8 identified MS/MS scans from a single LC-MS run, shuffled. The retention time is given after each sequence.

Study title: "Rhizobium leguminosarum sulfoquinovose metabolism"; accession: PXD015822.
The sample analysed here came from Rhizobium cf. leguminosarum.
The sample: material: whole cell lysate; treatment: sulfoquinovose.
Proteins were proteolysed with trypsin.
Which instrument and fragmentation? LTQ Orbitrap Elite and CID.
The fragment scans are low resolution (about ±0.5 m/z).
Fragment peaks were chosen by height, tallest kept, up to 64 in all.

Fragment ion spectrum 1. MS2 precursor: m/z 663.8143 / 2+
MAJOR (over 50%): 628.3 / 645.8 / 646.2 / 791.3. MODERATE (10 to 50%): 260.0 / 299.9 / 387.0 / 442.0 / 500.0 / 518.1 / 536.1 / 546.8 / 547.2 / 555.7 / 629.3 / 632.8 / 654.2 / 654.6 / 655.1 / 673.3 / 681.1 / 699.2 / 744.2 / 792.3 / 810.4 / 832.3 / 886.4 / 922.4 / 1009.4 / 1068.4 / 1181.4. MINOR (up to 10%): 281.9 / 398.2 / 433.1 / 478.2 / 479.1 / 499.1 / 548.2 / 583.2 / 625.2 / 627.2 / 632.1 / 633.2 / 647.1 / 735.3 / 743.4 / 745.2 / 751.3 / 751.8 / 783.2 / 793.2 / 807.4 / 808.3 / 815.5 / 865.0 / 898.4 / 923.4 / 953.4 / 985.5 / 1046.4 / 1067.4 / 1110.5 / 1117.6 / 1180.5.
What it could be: {"DTTSMYPEAALK": "firm, 99%"}
Matched peaks:
- 260.0: y2
- 387.0: b4-18
- 518.1: b5-18
- 536.1: b5
- 546.8: y10-18^2
- 555.7: y10^2
- 628.3: y6
- 629.3: y6+i
- 654.6: parent-18^2
- 681.1: b6-18
- 699.2: b6
- 791.3: y7
- 792.3: y7+i
- 922.4: y8
- 923.4: y8+i
- 1009.4: y9
- 1067.4: b10
- 1110.5: y10
- 1180.5: b11
Recorded at 52.1 min

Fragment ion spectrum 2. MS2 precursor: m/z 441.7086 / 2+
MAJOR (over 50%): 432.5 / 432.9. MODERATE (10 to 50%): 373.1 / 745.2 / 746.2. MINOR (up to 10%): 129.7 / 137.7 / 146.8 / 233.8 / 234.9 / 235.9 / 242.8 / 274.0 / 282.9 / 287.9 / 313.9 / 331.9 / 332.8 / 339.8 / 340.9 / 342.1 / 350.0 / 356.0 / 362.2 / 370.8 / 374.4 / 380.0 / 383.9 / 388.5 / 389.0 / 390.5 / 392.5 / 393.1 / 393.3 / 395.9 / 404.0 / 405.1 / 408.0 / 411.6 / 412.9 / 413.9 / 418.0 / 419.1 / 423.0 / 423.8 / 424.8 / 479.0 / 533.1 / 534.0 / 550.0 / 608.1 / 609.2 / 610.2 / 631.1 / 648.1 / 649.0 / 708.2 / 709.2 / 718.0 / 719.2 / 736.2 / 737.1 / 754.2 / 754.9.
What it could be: {"HPDEAWK": "firm, 99%"}
Matched peaks:
- 234.9: b2
- 331.9: b3-18
- 350.0: b3
- 373.1: y6^2
- 404.0: y3
- 432.5: parent-18^2
- 479.0: b4
- 533.1: y4
- 534.0: y4+i
- 550.0: b5
- 631.1: y5-17
- 648.1: y5
- 649.0: y5+i
- 708.2: a6
- 736.2: b6
- 737.1: b6+i
- 745.2: y6
- 746.2: y6+i
Recorded at 18.4 min

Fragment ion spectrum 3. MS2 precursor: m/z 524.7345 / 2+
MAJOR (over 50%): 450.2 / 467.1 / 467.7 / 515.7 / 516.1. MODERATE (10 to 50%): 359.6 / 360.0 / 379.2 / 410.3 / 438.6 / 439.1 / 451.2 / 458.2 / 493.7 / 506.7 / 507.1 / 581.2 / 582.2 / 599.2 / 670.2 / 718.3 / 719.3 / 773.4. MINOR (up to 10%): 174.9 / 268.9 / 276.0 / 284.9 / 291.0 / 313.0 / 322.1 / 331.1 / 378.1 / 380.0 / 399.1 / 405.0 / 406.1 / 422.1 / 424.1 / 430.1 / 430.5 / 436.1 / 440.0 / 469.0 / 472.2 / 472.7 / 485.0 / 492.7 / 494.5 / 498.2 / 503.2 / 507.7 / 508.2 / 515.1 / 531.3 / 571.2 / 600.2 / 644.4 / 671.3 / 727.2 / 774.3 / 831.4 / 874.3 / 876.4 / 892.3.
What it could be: {"DGGTHMAGFR": "firm, 99%"}
Matched peaks:
- 313.0: b4-18
- 322.1: y2
- 331.1: b4
- 359.6: y6^2
- 379.2: y3
- 380.0: y3+i
- 410.3: y7^2
- 438.6: y8^2
- 450.2: y4
- 451.2: y4+i
- 458.2: y9-18^2
- 467.1: y9^2
- 515.7: parent-18^2
- 571.2: a6
- 581.2: y5
- 582.2: y5+i
- 599.2: b6
- 600.2: b6+i
- 670.2: b7
- 671.3: b7+i
- 718.3: y6
- 719.3: y6+i
- 727.2: b8
- 874.3: b9
- 876.4: y8
Recorded at 22.7 min

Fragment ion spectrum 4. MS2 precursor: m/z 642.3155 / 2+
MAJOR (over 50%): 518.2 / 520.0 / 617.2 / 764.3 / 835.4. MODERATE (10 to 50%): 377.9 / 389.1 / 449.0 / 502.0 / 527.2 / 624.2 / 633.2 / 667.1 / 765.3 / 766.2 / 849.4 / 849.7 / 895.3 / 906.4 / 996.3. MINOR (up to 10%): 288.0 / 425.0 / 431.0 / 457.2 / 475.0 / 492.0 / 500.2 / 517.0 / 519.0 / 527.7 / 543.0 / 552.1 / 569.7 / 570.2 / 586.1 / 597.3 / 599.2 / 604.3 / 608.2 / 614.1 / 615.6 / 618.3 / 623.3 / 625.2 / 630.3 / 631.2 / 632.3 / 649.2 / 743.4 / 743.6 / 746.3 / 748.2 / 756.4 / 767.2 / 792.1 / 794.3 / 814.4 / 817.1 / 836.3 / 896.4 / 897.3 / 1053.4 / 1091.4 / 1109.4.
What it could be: {"DDFAAFVETLR": "firm, 99%"}
Matched peaks:
- 288.0: y2
- 377.9: b3
- 389.1: y3
- 431.0: b4-18
- 449.0: b4
- 492.0: a5
- 500.2: y4-18
- 502.0: b5-18
- 518.2: y4
- 519.0: y4+i
- 520.0: b5
- 527.2: y9^2
- 599.2: y5-18
- 617.2: y5
- 618.3: y5+i
- 633.2: parent-18^2
- 649.2: b6-18
- 667.1: b6
- 746.3: y6-18
- 748.2: b7-18
- 764.3: y6
- 765.3: y6+i
- 766.2: b7
- 767.2: b7+i
- 835.4: y7
- 836.3: y7+i
- 895.3: b8
- 896.4: b8+i
- 906.4: y8
- 996.3: b9
- 1053.4: y9
- 1091.4: b10-18
- 1109.4: b10
Recorded at 97.8 min

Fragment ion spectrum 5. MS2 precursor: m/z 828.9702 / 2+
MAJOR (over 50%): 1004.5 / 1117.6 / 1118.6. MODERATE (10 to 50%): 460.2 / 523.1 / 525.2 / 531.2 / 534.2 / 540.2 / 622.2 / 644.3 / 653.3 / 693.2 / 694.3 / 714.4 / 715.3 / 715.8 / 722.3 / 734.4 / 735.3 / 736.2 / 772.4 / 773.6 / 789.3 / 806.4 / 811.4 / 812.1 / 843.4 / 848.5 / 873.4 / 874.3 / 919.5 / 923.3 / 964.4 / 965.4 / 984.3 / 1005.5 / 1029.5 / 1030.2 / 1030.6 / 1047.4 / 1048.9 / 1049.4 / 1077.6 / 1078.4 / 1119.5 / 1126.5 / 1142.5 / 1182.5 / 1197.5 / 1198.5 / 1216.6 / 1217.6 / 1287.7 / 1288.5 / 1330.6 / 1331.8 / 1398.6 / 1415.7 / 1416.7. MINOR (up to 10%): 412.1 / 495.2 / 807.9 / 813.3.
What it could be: {"LQGAAVIMTQLAELAK": "firm, 99%"}
Matched peaks:
- 460.2: y4
- 523.1: b6-17
- 531.2: y5
- 540.2: b6
- 644.3: y6
- 653.3: b7
- 772.4: y7
- 873.4: y8
- 874.3: y8+i
- 1004.5: y9
- 1005.5: y9+i
- 1117.6: y10
- 1118.6: y10+i
- 1126.5: b11
- 1197.5: b12
- 1216.6: y11
- 1217.6: y11+i
- 1287.7: y12
- 1288.5: y12+i
- 1415.7: y14
- 1416.7: y14+i
Recorded at 106.3 min

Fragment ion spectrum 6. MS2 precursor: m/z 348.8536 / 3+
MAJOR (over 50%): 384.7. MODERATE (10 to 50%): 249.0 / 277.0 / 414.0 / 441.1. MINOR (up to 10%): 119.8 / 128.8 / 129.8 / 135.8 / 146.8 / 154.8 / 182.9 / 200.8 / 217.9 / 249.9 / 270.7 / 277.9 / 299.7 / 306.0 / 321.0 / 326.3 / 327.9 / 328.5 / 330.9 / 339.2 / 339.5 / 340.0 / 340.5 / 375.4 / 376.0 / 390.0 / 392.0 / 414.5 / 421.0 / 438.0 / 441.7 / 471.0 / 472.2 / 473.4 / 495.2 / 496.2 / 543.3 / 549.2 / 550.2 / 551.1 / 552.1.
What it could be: {"YIIGQHDAK": "firm, 99%"}
Matched peaks:
- 217.9: y2
- 249.0: a2
- 277.0: b2
- 384.7: y7^2
- 414.0: b7^2
- 441.1: y8^2 or b8-18^2
Recorded at 21.2 min

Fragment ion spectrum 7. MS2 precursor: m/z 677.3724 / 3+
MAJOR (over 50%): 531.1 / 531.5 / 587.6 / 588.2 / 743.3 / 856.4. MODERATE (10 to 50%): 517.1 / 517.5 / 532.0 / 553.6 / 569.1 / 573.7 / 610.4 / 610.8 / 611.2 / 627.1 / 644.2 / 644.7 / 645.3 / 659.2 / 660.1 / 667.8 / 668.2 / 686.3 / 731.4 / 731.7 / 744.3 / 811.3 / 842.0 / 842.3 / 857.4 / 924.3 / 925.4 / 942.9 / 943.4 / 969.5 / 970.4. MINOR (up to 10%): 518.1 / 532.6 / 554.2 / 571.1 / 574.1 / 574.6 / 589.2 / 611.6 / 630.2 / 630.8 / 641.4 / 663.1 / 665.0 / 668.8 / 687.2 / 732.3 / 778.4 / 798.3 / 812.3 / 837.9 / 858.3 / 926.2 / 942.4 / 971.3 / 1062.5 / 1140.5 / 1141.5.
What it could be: {"AERPDIELHLIGPLQSNK": "firm, 99%"}
Matched peaks:
- 531.1: b9^2
- 554.2: y10^2
- 569.1: b5
- 571.1: y5-18
- 587.6: b10^2
- 589.2: y5
- 610.4: y11^2
- 644.2: b11^2
- 686.3: y6
- 687.2: y6+i
- 731.4: y13^2
- 743.3: y7
- 744.3: y7+i
- 778.4: b14^2
- 811.3: b7
- 812.3: b7+i
- 837.9: y15^2
- 842.0: b15^2
- 856.4: y8
- 857.4: y8+i
- 924.3: b8
- 942.9: b17^2
- 969.5: y9
Recorded at 61.1 min

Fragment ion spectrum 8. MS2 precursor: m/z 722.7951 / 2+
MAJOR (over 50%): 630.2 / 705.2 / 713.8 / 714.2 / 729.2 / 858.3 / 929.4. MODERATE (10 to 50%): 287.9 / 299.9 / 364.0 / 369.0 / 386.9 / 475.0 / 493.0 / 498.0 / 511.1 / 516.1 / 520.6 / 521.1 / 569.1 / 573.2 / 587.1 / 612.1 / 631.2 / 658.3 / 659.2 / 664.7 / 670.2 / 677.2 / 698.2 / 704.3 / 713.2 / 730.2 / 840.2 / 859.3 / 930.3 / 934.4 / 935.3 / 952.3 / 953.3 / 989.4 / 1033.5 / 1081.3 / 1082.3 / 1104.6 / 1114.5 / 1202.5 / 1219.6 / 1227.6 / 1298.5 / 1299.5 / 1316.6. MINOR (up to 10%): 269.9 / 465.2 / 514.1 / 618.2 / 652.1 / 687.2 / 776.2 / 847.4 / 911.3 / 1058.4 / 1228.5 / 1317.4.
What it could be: {"(-17.03)-QGMSEAEVHEGC(+57.02)K": "firm, 99%"}
Matched peaks:
- 364.0: y3
- 369.0: b4-18
- 386.9: b4
- 465.2: y8^2
- 493.0: y4
- 498.0: b5-18
- 516.1: b5
- 569.1: b6-18
- 573.2: y10^2
- 587.1: b6
- 630.2: y5
- 631.2: y5+i
- 698.2: b7-18
- 713.8: parent-18^2
- 729.2: y6
- 730.2: y6+i
- 858.3: y7
- 859.3: y7+i
- 929.4: y8
- 930.3: y8+i
- 934.4: b9-18
- 935.3: b9-18+i
- 952.3: b9
- 953.3: b9+i
- 1058.4: y9
- 1081.3: b10
- 1082.3: b10+i
- 1298.5: b12
- 1299.5: b12+i
Recorded at 25.1 min